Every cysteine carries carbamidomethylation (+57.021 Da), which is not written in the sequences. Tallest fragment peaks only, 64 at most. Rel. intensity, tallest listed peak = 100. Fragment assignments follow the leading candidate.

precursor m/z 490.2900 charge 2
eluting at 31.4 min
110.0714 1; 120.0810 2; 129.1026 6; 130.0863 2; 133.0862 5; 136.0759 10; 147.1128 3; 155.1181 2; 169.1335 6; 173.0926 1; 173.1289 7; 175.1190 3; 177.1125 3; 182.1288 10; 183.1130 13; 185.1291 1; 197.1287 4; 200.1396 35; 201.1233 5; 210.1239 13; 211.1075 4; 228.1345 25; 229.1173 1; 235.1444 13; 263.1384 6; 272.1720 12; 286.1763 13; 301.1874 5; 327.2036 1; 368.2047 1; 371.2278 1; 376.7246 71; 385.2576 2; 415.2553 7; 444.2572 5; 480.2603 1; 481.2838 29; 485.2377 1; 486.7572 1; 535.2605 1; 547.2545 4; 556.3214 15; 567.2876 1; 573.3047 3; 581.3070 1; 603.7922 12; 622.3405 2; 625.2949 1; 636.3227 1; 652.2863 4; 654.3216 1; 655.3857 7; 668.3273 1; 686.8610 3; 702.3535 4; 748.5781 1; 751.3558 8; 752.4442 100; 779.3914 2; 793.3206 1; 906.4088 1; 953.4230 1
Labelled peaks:
175.1190 y1
272.1720 y2
556.3214 y5
752.4442 y7
376.7246 y7^2
228.1345 b2
481.2838 b5
210.1239 b2-H2O
129.1026 a1
200.1396 a2
169.1335 int PV-CO
197.1287 int PV
Rank 1: [Carbamyl]-LAPVGRAPR
Probability: 0.35

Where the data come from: The analysed material came from Homo sapiens. Digestion of the proteins employed trypsin. Fragmentation used: HCD.